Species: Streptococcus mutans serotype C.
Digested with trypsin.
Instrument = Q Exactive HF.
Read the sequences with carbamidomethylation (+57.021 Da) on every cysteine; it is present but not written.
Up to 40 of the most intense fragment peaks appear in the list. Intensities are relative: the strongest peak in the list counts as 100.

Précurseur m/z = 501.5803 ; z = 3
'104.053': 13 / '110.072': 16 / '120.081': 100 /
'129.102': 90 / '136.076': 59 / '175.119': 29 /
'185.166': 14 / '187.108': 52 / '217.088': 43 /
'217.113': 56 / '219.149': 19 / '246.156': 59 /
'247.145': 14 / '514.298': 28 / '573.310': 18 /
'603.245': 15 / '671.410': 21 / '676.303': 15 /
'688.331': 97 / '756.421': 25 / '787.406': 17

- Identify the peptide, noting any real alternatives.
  {"QIDMDLVDAQQAR": "firm, 99%"}

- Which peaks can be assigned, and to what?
  104.053: Imm-M | 175.119: y1 | 246.156: y2 | 573.310: y5 | 603.245: b5 | 688.331: y6 | 787.406: y7

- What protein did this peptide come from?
  DNA topoisomerase 1 (topA, A0AAX1K4Q7), residues 145 to 157.

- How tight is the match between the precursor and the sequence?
  The mass error is -0.3 ppm, as the calculated m/z is 501.5804.

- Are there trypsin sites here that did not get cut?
  None.